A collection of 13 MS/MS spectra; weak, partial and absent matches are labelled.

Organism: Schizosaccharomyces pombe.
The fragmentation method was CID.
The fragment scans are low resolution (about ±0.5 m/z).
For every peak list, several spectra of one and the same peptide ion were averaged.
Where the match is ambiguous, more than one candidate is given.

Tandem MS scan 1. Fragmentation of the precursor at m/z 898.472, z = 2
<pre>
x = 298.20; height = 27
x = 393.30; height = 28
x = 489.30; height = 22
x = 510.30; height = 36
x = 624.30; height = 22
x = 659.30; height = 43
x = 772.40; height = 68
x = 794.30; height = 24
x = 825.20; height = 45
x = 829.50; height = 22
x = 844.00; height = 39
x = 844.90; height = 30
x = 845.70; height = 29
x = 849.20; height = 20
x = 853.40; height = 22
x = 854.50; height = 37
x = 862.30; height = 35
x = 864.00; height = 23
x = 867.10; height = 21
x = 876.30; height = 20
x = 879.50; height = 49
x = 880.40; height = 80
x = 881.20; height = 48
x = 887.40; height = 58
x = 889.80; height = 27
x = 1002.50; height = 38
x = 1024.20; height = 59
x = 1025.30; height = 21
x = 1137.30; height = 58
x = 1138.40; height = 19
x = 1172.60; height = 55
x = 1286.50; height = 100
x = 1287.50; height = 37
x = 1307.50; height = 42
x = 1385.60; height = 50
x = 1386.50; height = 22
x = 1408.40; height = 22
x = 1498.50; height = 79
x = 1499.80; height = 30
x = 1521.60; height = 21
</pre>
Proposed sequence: HC[Carbamidomethyl]LVNGLDDIGLTLQK
Match confidence: confident, 99%
Ions assigned:
* 489.30 = y4
* 659.30 = y6
* 772.40 = y7
* 887.40 = y8
* 1002.50 = y9
* 1172.60 = y11
* 1286.50 = y12
* 1385.60 = y13
* 1498.50 = y14
* 298.20 = b2
* 510.30 = b4
* 624.30 = b5
* 794.30 = b7
* 1024.20 = b9
* 1137.30 = b10
* 1307.50 = b12
* 1408.40 = b13
* 1521.60 = b14
* 1025.30 = b9 isotope
* 1138.40 = b10 isotope
* 1287.50 = y12 isotope
* 1386.50 = y13 isotope

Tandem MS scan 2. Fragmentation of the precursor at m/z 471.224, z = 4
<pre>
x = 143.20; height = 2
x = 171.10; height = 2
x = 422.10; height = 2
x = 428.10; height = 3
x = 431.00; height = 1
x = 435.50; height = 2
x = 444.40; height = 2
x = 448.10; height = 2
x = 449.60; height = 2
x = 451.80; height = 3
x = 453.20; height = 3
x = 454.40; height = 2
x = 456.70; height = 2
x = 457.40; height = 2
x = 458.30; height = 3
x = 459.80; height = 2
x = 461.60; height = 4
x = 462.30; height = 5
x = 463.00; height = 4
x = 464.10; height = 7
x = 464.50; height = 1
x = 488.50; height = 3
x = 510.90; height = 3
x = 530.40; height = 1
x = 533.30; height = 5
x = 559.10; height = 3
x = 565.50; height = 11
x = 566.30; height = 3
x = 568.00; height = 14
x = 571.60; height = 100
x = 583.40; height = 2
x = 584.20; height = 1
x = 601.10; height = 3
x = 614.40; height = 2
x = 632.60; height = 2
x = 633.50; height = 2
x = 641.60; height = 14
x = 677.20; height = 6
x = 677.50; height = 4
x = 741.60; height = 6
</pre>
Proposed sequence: GLDDEAFNNDHSGLIHK
Match confidence: confident, 99%
Ions assigned:
* 510.90 = y9(2+)
* 568.00 = y10(2+)
* 641.60 = y11(2+)
* 741.60 = y13(2+)
* 571.60 = y15(3+)
* 171.10 = b2
* 601.10 = b6
* 565.50 = y15-H2O(3+)

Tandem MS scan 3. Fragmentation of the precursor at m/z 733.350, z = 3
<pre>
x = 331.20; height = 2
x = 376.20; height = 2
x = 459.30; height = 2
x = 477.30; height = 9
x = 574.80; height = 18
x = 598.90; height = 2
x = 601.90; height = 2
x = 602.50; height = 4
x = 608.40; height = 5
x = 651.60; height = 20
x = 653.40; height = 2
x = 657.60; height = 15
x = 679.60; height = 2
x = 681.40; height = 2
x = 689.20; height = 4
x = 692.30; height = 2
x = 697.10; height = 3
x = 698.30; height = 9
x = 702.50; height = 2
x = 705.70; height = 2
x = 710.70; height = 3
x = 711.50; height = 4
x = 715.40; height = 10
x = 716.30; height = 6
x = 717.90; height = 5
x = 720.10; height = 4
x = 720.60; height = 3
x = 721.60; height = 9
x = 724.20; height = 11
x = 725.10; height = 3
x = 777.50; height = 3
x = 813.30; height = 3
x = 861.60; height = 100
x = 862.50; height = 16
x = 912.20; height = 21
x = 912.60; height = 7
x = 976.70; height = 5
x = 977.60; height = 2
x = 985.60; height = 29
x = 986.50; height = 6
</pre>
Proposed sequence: DIFTPADNQPSSAELHEAQK
Match confidence: probable, 90%
Ions assigned:
* 598.90 = y11(2+)
* 720.10 = y13(2+)
* 777.50 = y14(2+)
* 861.60 = y16(2+)
* 574.80 = y16(3+)
* 912.20 = y17(2+)
* 985.60 = y18(2+)
* 657.60 = y18(3+)
* 376.20 = b3
* 477.30 = b4

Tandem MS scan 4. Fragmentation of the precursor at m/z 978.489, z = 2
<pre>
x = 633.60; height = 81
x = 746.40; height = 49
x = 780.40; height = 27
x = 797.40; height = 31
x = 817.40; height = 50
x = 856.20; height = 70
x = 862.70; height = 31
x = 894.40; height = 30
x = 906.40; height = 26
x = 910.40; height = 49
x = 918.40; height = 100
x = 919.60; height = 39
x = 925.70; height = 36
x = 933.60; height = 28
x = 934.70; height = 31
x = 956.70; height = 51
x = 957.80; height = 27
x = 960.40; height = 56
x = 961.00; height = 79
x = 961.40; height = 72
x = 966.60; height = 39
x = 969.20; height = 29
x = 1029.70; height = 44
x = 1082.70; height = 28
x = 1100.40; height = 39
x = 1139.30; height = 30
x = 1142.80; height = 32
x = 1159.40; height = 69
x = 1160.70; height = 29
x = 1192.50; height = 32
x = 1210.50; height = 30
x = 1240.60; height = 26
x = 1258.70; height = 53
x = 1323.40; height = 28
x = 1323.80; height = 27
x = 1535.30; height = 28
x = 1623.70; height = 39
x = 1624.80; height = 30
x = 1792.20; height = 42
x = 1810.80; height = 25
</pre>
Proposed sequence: DSFANYVIQTALDNASVK
Match confidence: probable, 90%
Ions assigned:
* 746.40 = y7
* 817.40 = y8
* 918.40 = y9
* 1159.40 = y11
* 1258.70 = y12
* 797.40 = b7
* 910.40 = b8
* 1210.50 = b11
* 1323.80 = b12
* 1623.70 = b15
* 1240.60 = y12-H2O
* 780.40 = b7-NH3
* 1192.50 = b11-H2O
* 969.20 = parent-H2O(2+)
* 919.60 = y9 isotope
* 1624.80 = b15 isotope

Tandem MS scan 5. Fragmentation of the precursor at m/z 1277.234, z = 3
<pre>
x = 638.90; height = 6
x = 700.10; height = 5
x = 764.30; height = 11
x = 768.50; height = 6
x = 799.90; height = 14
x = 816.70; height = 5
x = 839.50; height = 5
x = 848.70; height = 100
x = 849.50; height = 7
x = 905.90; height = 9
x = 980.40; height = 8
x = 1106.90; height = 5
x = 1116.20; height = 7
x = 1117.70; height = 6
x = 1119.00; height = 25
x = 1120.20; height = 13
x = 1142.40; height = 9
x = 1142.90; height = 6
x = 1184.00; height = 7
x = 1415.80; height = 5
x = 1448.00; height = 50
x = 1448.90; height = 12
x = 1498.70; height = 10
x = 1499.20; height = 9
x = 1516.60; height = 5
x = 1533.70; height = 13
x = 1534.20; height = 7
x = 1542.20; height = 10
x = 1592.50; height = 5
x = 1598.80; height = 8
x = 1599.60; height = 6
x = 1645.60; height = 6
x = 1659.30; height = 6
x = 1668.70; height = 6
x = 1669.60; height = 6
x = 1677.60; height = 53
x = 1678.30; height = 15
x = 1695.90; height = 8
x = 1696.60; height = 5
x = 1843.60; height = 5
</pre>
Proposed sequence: EEFAPSSSTPSADSAKPETTNPPPQPQASEPM[Oxidation]EEDK
Match confidence: probable, 90%
Ions assigned:
* 764.30 = y6
* 980.40 = y8
* 638.90 = y11(2+)
* 1598.80 = y14
* 799.90 = y14(2+)
* 1695.90 = y15
* 848.70 = y15(2+)
* 905.90 = y16(2+)
* 1184.00 = y21(2+)
* 1448.00 = y27(2+)
* 1677.60 = y32(2+)
* 1142.40 = y33(3+)
* 1533.70 = b30(2+)
* 1119.00 = y32(3+) or y20(2+)

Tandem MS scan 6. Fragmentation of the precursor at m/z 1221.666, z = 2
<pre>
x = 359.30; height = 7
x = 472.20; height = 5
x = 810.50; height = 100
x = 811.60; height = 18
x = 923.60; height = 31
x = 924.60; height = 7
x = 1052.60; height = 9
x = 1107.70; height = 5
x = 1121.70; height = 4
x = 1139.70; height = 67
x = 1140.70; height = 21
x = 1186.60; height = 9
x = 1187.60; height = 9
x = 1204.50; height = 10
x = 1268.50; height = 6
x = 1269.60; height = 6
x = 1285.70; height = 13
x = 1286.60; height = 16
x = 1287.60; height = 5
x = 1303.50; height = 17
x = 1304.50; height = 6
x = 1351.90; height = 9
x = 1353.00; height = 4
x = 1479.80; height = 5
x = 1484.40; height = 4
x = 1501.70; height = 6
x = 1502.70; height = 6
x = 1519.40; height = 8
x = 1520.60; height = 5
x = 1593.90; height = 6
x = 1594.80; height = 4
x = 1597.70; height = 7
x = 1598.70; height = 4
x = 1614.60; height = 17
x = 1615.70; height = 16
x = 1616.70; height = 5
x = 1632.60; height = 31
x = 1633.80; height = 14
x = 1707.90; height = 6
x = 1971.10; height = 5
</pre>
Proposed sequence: EVYETLNNQLVSELPQLIALR
Match confidence: confident, 99%
Ions assigned:
* 359.30 = y3
* 472.20 = y4
* 810.50 = y7
* 923.60 = y8
* 1052.60 = y9
* 1139.70 = y10
* 1351.90 = y12
* 1479.80 = y13
* 1593.90 = y14
* 1707.90 = y15
* 1107.70 = y19(2+)
* 1204.50 = b10
* 1303.50 = b11
* 1519.40 = b13
* 1632.60 = b14
* 1971.10 = b17
* 1121.70 = y10-H2O
* 1186.60 = b10-H2O
* 1285.70 = b11-H2O
* 1286.60 = b11-NH3
* 1501.70 = b13-H2O
* 1614.60 = b14-H2O
* 811.60 = y7 isotope
* 924.60 = y8 isotope
* 1140.70 = y10 isotope
* 1287.60 = b11-NH3 isotope
* 1304.50 = b11 isotope
* 1353.00 = y12 isotope
* 1520.60 = b13 isotope
* 1594.80 = y14 isotope

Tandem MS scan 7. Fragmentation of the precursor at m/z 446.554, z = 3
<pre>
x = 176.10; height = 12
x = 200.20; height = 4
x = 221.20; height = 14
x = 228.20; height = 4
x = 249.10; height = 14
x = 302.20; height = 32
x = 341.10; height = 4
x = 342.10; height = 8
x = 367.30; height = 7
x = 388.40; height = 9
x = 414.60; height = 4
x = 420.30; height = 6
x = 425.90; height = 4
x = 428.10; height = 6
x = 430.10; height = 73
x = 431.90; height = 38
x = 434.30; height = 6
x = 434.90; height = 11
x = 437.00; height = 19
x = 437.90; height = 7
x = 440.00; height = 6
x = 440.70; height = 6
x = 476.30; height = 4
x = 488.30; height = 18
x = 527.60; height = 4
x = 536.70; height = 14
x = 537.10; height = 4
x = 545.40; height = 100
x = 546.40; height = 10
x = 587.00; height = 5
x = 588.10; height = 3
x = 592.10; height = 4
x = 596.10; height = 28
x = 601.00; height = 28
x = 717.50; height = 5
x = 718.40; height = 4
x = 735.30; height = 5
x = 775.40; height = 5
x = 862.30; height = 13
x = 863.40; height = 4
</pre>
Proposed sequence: FTNLSGDVHGYK
Match confidence: confident, 99%
Ions assigned:
* 367.30 = y3
* 775.40 = y7
* 388.40 = y7(2+)
* 862.30 = y8
* 431.90 = y8(2+)
* 488.30 = y9(2+)
* 545.40 = y10(2+)
* 249.10 = b2
* 476.30 = b4
* 735.30 = b7
* 221.20 = a2
* 536.70 = y10-NH3(2+) or y10-H2O(2+)
* 596.10 = y11(2+) or b11(2+)
* 440.70 = parent-H2O(3+)
* 863.40 = y8 isotope

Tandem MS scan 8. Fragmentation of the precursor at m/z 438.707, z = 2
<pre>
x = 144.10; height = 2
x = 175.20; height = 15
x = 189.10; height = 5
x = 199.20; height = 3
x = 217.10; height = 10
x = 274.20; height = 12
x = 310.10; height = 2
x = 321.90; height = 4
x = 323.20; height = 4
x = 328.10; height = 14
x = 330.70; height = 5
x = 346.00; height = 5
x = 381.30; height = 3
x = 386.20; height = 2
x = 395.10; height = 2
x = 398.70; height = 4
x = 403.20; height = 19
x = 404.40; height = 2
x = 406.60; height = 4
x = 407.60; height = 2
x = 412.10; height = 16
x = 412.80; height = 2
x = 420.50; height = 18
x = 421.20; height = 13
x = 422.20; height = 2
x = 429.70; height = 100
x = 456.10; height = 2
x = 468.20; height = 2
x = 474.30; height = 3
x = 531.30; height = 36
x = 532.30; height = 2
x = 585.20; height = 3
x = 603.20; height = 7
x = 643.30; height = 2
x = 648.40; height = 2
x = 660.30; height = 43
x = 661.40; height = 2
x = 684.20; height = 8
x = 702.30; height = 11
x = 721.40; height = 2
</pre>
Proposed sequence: DTEQEVR
Match confidence: confident, 99%
Ions assigned:
* 175.20 = y1
* 274.20 = y2
* 403.20 = y3
* 531.30 = y4
* 660.30 = y5
* 330.70 = y5(2+)
* 381.30 = y6(2+)
* 217.10 = b2
* 346.00 = b3
* 474.30 = b4
* 603.20 = b5
* 702.30 = b6
* 199.20 = b2-H2O
* 328.10 = b3-H2O
* 456.10 = b4-H2O
* 585.20 = b5-H2O
* 684.20 = b6-H2O
* 189.10 = a2
* 429.70 = parent-H2O(2+)
* 404.40 = y3 isotope
* 532.30 = y4 isotope
* 661.40 = y5 isotope

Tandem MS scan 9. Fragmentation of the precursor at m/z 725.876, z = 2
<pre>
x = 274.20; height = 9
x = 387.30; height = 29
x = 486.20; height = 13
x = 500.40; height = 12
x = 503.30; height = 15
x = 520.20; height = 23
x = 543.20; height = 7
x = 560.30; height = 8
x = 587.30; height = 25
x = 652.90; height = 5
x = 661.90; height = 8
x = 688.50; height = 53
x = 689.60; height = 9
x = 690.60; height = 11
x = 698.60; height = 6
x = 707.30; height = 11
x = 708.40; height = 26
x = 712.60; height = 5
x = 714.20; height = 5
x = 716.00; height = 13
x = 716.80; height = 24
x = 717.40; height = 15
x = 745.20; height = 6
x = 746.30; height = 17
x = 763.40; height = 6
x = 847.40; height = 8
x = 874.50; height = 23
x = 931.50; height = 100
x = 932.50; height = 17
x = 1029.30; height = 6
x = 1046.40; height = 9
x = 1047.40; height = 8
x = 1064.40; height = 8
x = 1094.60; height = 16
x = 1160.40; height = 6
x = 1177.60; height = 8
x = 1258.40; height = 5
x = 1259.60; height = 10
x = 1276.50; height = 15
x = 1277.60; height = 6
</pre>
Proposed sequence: GANNYGWTSILVR
Match confidence: confident, 99%
Ions assigned:
* 274.20 = y2
* 387.30 = y3
* 500.40 = y4
* 587.30 = y5
* 688.50 = y6
* 874.50 = y7
* 931.50 = y8
* 1094.60 = y9
* 661.90 = y11(2+)
* 520.20 = b5
* 763.40 = b7
* 1064.40 = b10
* 1177.60 = b11
* 1276.50 = b12
* 652.90 = y11-H2O(2+)
* 503.30 = b5-NH3
* 745.20 = b7-H2O
* 746.30 = b7-NH3
* 847.40 = b8-NH3
* 1046.40 = b10-H2O
* 1160.40 = b11-NH3
* 1259.60 = b12-NH3
* 716.80 = parent-H2O(2+)
* 689.60 = y6 isotope
* 932.50 = y8 isotope
* 1277.60 = b12 isotope

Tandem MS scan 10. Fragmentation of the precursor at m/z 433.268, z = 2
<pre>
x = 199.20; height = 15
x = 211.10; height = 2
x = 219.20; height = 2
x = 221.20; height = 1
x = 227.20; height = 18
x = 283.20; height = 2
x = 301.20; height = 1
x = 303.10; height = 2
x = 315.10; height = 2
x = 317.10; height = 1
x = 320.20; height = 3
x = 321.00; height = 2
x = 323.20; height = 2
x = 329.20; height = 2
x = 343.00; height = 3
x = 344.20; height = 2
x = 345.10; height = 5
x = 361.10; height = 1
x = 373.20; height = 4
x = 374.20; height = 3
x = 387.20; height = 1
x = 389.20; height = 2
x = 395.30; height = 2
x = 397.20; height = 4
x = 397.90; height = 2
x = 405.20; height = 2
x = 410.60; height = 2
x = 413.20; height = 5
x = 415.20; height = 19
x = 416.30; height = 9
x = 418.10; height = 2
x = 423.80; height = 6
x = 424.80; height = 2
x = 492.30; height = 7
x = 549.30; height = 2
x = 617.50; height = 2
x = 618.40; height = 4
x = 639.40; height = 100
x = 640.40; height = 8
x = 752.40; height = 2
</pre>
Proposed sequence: IIFGFIR
Match confidence: possible, 50%
Other contenders: ILFGFIR, unlikely, 35%
The I/L forms fit the peaks equally well.
Ions assigned (best match):
* 492.30 = y4
* 639.40 = y5
* 320.20 = y5(2+)
* 227.20 = b2
* 374.20 = b3
* 413.20 = b4-H2O
* 199.20 = a2
* 640.40 = y5 isotope

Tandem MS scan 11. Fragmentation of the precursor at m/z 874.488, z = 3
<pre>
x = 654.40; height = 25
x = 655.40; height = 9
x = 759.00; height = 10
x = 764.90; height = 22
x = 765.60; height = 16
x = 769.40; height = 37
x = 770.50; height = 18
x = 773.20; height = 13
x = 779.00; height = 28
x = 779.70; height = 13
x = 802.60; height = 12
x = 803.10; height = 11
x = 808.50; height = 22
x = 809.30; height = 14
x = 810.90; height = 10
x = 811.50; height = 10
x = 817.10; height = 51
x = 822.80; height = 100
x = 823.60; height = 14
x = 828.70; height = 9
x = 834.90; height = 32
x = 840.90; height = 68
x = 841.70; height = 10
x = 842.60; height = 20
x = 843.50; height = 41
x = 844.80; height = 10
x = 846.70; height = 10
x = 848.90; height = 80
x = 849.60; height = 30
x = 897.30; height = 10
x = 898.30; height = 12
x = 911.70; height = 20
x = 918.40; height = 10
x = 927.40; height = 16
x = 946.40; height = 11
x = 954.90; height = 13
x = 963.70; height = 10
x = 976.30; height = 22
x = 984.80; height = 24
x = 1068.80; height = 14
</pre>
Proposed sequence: GPVREDDILVLLESEREARRLR
Match confidence: possible, 60%
Ions assigned:
* 927.40 = y15(2+)
* 984.80 = y16(2+)
* 911.70 = b16(2+)
* 654.40 = b6 or y5-NH3
* 769.40 = b7 or b14(2+)

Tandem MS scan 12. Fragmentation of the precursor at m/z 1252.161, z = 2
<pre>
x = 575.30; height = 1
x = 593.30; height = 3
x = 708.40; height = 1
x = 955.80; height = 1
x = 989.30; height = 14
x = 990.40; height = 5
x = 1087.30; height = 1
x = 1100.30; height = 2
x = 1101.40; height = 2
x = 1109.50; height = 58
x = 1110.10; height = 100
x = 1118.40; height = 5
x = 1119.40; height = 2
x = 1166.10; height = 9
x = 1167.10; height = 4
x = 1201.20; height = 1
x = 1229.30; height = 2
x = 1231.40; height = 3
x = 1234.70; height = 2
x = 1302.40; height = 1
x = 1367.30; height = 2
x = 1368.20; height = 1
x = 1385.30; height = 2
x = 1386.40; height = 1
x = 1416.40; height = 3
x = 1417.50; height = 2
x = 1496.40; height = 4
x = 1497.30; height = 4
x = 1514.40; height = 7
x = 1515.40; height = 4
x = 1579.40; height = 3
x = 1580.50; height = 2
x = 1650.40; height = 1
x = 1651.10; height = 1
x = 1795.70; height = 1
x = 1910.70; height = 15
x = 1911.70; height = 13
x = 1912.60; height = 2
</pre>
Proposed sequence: ATLPPLPYAYNALEPALSETIMK
Match confidence: confident, 99%
Ions assigned:
* 989.30 = y9
* 1118.40 = y10
* 1231.40 = y11
* 1416.40 = y13
* 1579.40 = y14
* 1910.70 = y17
* 1109.50 = y20(2+)
* 1166.10 = y21(2+)
* 593.30 = b6
* 1087.30 = b10
* 1514.40 = b14
* 1496.40 = b14-H2O
* 990.40 = y9 isotope
* 1119.40 = y10 isotope
* 1417.50 = y13 isotope
* 1497.30 = b14-H2O isotope
* 1515.40 = b14 isotope
* 1580.50 = y14 isotope
* 1911.70 = y17 isotope

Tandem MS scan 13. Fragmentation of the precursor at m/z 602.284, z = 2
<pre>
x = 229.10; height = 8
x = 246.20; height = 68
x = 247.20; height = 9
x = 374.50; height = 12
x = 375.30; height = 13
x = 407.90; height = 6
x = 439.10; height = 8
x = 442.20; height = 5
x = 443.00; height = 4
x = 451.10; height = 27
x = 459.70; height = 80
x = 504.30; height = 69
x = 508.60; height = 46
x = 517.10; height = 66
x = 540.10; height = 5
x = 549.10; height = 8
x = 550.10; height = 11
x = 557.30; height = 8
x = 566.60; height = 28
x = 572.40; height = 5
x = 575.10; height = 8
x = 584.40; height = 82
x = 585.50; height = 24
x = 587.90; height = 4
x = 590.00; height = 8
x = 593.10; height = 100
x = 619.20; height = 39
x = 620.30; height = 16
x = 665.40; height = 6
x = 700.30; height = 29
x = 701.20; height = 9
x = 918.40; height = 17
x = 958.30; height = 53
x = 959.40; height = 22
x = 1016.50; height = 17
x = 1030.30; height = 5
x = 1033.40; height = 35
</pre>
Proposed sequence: AVDNGKDEEAR
Match confidence: confident, 99%
Ions assigned:
* 246.20 = y2
* 375.30 = y3
* 504.30 = y4
* 619.20 = y5
* 374.50 = y6(2+)
* 918.40 = y8
* 459.70 = y8(2+)
* 1033.40 = y9
* 517.10 = y9(2+)
* 566.60 = y10(2+)
* 700.30 = b7
* 958.30 = b9
* 229.10 = y2-NH3
* 1016.50 = y9-NH3
* 439.10 = b5-H2O
* 557.30 = a6
* 593.10 = parent-H2O(2+)
* 620.30 = y5 isotope
* 701.20 = b7 isotope
* 959.40 = b9 isotope